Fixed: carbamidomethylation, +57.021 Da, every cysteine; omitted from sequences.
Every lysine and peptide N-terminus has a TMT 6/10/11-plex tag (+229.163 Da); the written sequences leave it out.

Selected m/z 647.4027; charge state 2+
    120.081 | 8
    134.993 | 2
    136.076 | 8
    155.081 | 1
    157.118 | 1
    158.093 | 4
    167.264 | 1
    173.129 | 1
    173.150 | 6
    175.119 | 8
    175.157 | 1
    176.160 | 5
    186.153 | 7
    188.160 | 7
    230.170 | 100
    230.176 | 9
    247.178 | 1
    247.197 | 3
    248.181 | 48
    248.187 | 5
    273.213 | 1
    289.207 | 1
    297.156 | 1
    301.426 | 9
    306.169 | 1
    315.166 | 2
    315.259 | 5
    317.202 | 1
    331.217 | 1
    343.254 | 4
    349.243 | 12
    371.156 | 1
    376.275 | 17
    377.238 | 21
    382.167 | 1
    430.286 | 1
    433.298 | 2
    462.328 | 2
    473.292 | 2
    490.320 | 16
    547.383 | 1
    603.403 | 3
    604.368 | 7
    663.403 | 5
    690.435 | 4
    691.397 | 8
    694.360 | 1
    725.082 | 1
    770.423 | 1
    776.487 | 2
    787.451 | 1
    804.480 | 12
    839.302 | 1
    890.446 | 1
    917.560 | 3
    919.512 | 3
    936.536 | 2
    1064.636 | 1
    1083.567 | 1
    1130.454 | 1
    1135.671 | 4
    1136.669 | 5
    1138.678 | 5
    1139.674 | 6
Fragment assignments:
376.275  y1
603.403  y3
690.435  y4
917.560  y6
377.238  b1
490.320  b2
604.368  b3
691.397  b4
804.480  b5
473.292  y2-NH3
787.451  b5-NH3
349.243  a1
462.328  a2
663.403  a4
776.487  a5
297.156  INS-H2O internal
315.166  INS internal
120.081  imm. F
230.170  whole tag
Call: FINSINK
Reliability: fair, 80%
Precursor neutral mass: 1292.791 Da

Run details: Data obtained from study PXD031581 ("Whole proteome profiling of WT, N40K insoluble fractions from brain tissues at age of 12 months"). Sample: Mus musculus. Sample details: run type: fraction series; material: hippocampus; time: 12 months of age; extract: RIPA-insoluble fraction (8 M urea, 2% SDS); tmt mix: wild type and N40K transgenic; fraction: 33. The peptides result from digestion with trypsin. Run on Q Exactive HF, fragmented with HCD.